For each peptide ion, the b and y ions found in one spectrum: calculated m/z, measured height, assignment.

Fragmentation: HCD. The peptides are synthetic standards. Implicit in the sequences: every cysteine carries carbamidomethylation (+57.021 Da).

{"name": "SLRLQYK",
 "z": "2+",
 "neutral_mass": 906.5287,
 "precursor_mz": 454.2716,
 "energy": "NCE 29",
 "peakList": {"147.113": [78, "y1"], "201.123": [11, "b2"], "299.687": [8, "b5++"], "310.176": [39, "y2"], "357.224": [17, "b3"], "410.756": [2, "y6++"], "470.309": [14, "b4"], "551.319": [7, "y4"], "598.367": [100, "b5"], "707.420": [12, "y5"], "761.430": [47, "b6"], "820.504": [2, "y6"]}}

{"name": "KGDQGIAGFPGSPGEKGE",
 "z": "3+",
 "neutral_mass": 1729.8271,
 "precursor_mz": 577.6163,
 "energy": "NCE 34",
 "peakList": {"148.060": [25, "y1"], "186.124": [5, "b2"], "205.082": [6, "y2"], "308.650": [43, "y6++"], "333.177": [26, "y3"], "335.680": [4, "b7++"], "352.167": [9, "y7++"], "429.209": [64, "b4"], "462.219": [6, "y4"], "486.231": [10, "b5"], "519.241": [22, "y5"], "599.315": [23, "b6"], "616.294": [100, "y6"], "670.352": [13, "b7"], "703.326": [15, "y7"], "727.373": [72, "b8"], "760.347": [25, "y8"], "857.400": [47, "y9"], "874.442": [58, "b9"]}}

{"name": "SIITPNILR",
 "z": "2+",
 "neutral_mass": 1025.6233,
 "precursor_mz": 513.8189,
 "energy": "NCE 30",
 "peakList": {"175.119": [4, "y1"], "201.123": [56, "b2"], "288.203": [2, "y2"], "306.695": [38, "y5++"], "314.207": [14, "b3"], "357.219": [8, "y6++"], "401.287": [1, "y3"], "415.255": [9, "b4"], "515.330": [3, "y4"], "612.383": [95, "y5"], "713.430": [72, "y6"], "826.515": [100, "y7"]}}

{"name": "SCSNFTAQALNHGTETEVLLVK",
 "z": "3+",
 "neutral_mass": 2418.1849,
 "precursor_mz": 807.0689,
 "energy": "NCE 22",
 "peakList": {"147.113": [4, "y1"], "246.181": [3, "y2"], "248.070": [61, "b2"], "335.102": [8, "b3"], "359.265": [2, "y3"], "449.145": [7, "b4"], "472.349": [1, "y4"], "571.418": [2, "y5"], "596.213": [15, "b5"], "613.343": [3, "y11++"], "666.294": [2, "b12++"], "670.364": [7, "y12++"], "697.261": [3, "b6"], "726.906": [7, "y13++"], "762.425": [12, "y14++"], "768.298": [2, "b7"], "826.454": [18, "y15++"], "861.973": [32, "y16++"], "896.357": [2, "b8"], "912.497": [69, "y17++"], "930.551": [2, "y8"], "967.394": [2, "b9"], "986.031": [29, "y18++"], "1043.052": [28, "y19++"], "1080.478": [2, "b10"], "1086.568": [100, "y20++"], "1088.620": [3, "y10"]}}

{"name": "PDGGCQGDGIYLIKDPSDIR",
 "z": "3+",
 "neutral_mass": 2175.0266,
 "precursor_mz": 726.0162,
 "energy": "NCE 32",
 "peakList": {"175.119": [9, "y1"], "213.087": [15, "b2"], "270.108": [7, "b3"], "288.203": [100, "y2"], "327.130": [5, "b4"], "415.722": [7, "y7++"], "472.264": [3, "y8++"], "487.161": [5, "b5"], "490.262": [1, "y4"], "528.806": [2, "y9++"], "587.315": [93, "y5"], "610.338": [5, "y10++"], "615.219": [6, "b6"], "672.241": [2, "b7"], "695.390": [5, "y12++"], "702.342": [26, "y6"], "781.415": [10, "y14++"], "787.268": [7, "b8"], "795.367": [9, "b15++"], "830.437": [30, "y7"], "844.289": [9, "b9"], "845.444": [3, "y15++"], "925.459": [2, "y16++"], "943.521": [18, "y8"], "944.923": [6, "b18++"], "953.970": [2, "y17++"], "957.373": [19, "b10"], "982.481": [7, "y18++"], "1039.994": [8, "y19++"], "1056.605": [9, "y9"], "1120.436": [13, "b11"], "1219.668": [9, "y10"], "1233.521": [7, "b12"], "1346.604": [3, "b13"], "1389.774": [2, "y12"], "1561.822": [1, "y14"]}}

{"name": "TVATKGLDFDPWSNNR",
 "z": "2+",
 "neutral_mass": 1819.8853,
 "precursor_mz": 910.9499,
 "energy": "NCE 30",
 "peakList": {"175.119": [3, "y1"], "201.123": [16, "b2"], "272.160": [14, "b3"], "373.208": [7, "b4"], "558.325": [4, "b6"], "632.291": [22, "y10++"], "671.409": [4, "b7"], "724.849": [13, "y12++"], "773.369": [100, "y6"], "775.373": [16, "y13++"], "786.436": [13, "b8"], "810.892": [20, "y14++"], "1035.464": [17, "y8"], "1048.531": [59, "b10"], "1150.491": [21, "y9"], "1263.575": [5, "y10"], "1320.597": [46, "y11"], "1448.692": [5, "y12"]}}

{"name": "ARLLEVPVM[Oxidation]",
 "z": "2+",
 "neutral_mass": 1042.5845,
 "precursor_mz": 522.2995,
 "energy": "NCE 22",
 "peakList": {"166.053": [48, "y1"], "265.122": [2, "y2"], "362.174": [90, "y3"], "390.242": [11, "b7++"], "439.777": [2, "b8++"], "454.314": [3, "b4"], "461.243": [8, "y4"], "583.356": [10, "b5"], "682.425": [100, "b6"], "779.477": [1, "b7"], "878.546": [55, "b8"]}}

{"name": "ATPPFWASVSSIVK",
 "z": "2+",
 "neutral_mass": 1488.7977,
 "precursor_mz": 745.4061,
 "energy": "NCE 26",
 "peakList": {"610.837": [2, "y11++"], "659.364": [100, "y12++"], "790.467": [1, "y8"], "976.546": [1, "y9"], "1220.667": [3, "y11"], "1317.720": [1, "y12"]}}

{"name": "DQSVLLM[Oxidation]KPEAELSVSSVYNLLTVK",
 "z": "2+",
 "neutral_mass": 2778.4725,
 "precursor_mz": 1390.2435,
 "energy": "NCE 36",
 "peakList": {"147.113": [33, "y1"], "244.093": [100, "b2"], "246.181": [25, "y2"], "331.125": [77, "b3"], "347.229": [60, "y3"], "430.193": [63, "b4"], "460.313": [37, "y4"], "543.277": [58, "b5"], "573.397": [18, "y5"], "656.361": [32, "b6"], "679.337": [8, "b12++"], "687.440": [18, "y6"], "779.395": [8, "b14++"], "803.397": [7, "b7"], "850.503": [22, "y7"], "949.572": [7, "y8"], "989.049": [3, "y18++"], "1036.604": [8, "y9"], "1123.636": [12, "y10"], "1309.736": [5, "y12"]}}

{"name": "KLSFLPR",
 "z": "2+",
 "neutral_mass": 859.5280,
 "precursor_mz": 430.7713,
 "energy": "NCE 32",
 "peakList": {"175.119": [3, "y1"], "242.186": [5, "b2"], "272.172": [8, "y2"], "385.256": [4, "y3"], "532.324": [11, "y4"], "619.356": [100, "y5"], "732.440": [57, "y6"]}}

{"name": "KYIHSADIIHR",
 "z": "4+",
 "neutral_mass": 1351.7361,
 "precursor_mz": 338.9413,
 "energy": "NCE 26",
 "peakList": {"156.593": [10, "y2++"], "175.119": [22, "y1"], "213.135": [7, "y3++"], "269.677": [8, "y4++"], "271.152": [1, "y7+++"], "271.658": [4, "b4++"], "312.178": [100, "y2"], "315.174": [2, "b5++"], "316.839": [13, "y8+++"], "327.190": [7, "y5++"], "350.692": [1, "b6++"], "354.533": [7, "y9+++"], "362.709": [7, "y6++"], "405.250": [3, "b3"], "406.225": [16, "y7++"], "408.206": [30, "b7++"], "408.888": [20, "y10+++"], "425.262": [39, "y3"], "464.748": [4, "b8++"], "474.754": [25, "y8++"], "531.296": [2, "y9++"], "538.346": [8, "y4"], "542.309": [2, "b4"], "653.373": [14, "y5"], "724.410": [4, "y6"], "811.442": [5, "y7"], "815.405": [11, "b7"]}}